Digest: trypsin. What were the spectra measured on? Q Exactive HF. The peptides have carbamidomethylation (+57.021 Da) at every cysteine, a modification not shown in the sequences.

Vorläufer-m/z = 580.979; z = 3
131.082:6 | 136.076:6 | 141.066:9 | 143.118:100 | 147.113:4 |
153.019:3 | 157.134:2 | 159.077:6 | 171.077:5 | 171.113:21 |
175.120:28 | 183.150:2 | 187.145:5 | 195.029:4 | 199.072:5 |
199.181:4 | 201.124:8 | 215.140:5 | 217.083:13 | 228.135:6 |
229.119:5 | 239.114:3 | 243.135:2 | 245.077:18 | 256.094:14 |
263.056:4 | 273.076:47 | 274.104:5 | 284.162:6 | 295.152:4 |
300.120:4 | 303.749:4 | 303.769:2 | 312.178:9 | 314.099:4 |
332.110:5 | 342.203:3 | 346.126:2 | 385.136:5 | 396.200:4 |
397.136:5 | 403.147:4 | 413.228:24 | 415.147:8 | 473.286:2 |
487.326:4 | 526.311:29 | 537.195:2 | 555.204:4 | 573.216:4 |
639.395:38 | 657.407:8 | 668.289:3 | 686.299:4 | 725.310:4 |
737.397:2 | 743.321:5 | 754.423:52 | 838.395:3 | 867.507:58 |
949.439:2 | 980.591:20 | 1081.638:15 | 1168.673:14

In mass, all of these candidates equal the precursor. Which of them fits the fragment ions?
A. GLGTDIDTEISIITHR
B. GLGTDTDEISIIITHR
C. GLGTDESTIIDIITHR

C: GLGTDESTIIDIITHR. b and y ion matches: 7 for A, 8 for B and 12 for C.

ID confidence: confident
Matched peaks: 131.082 is int(GT-CO); 141.066 is int(GT-H2O); 143.118 is a_2+; 159.077 is int(GT); 171.113 is b_2+; 175.120 is y_1+; 187.145 is int(TI-CO); 199.072 is int(TD-H2O); 201.124 is int(ID-CO); 215.140 is int(TI); 217.083 is int(TD); 228.135 is b_3+; 229.119 is int(ID); 239.114 is int(TH); 245.077 is int(DE); 256.094 is int(GTD-H2O); 274.104 is int(GTD); 295.152 is y_2-NH3+; 312.178 is y_2+; 314.099 is int(DES-H2O); 332.110 is int(DES); 342.203 is int(IID); 346.126 is int(TDE); 396.200 is y_3-NH3+; 403.147 is int(GTDE); 413.228 is y_3+; 526.311 is y_4+; 639.395 is y_5+; 737.397 is y_6-NH3+; 743.321 is b_8-H2O+; 754.423 is y_6+; 867.507 is y_7+; 980.591 is y_8+; 1081.638 is y_9+; 1168.673 is y_10+